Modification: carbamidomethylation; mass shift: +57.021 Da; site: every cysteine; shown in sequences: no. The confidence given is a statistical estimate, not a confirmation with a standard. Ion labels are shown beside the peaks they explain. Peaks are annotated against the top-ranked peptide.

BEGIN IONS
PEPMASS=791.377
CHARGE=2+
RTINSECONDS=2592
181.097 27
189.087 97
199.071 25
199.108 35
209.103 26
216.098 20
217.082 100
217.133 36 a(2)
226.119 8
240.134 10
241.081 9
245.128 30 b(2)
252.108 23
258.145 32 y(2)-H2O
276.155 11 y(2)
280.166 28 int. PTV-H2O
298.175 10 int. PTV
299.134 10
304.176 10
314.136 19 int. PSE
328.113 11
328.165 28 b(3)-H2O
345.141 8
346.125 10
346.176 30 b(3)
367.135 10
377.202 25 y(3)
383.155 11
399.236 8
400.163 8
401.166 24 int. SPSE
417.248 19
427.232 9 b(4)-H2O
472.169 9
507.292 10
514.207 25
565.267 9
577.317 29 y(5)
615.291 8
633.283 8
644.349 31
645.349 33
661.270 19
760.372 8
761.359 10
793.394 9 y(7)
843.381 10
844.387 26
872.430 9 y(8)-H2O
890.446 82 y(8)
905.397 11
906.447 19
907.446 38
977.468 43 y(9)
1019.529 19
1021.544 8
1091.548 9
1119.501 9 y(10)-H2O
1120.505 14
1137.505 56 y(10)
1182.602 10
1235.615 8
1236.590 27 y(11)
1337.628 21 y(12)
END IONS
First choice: FPTVCSPSESLTEK (confident)
Modified residues: only the fixed ones
Chemical formula: C68H108N16O25S
Matched intensity: 41%
Bond coverage: 9 of 13
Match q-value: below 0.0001
From protein: Putative 60S ribosomal protein L10a (LMXM_18_0620, E9ARK0)
Location: 131-144
Organism: Leishmania mexicana
Observed mass: 1580.739 Da
Residues whose order the peaks leave open: F1-P2, S8-E9, S10-L11, E13-K14
Probably co-isolated: SEESGAIFDHNFVK, charge 2, m/z 790.37; its peaks: b(2) at 217.082 | b(3) at 346.125 | y(4) at 507.292 | y(5) at 644.349 | y(7) at 906.447 | y(8) at 1019.529

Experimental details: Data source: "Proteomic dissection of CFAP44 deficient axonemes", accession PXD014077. Organism(s): Leishmania mexicana MHOM/GT/2001/U1103. Experimental condition: strain: MHOM/GT/2001/U1103 Cas9 T7; material: flagellar skeletons (axonemes) of promastigotes; genotype: parental (Cas9 T7); extract: detergent- and salt-insoluble flagellar skeleton fraction. The peptides come from proteins digested with trypsin. Spectra were acquired by HCD fragmentation; the instrument was Q Exactive.